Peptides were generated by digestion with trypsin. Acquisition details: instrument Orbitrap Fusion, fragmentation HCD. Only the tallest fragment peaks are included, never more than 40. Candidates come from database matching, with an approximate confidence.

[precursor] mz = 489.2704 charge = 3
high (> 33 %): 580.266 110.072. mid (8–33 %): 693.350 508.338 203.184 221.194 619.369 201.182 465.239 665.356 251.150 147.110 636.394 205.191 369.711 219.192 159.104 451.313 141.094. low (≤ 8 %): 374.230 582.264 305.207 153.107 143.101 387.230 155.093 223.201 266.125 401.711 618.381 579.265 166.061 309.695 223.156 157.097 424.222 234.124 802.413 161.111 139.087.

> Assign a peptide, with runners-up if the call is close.
(itraq8)-C(cam)DLHQGK(itraq8), 0.99

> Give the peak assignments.
y1: 451.313
y2: 508.338
y3: 636.394
y4(2+): 387.230
b1: 465.239
b2: 580.266
b3: 693.350
y3-H2O: 618.381
y3-NH3: 619.369
a3: 665.356
internal LH-CO: 223.156
internal LH: 251.150
internal HQ: 266.125
H immonium: 110.072

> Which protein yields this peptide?
Myomesin 2 (MYOM2, A0A8D1E6J6), residues 897 to 903; it is shared, with other genes numbering 1.

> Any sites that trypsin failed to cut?
The peptide contains none.

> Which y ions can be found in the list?
y1, y2, y3 and y4.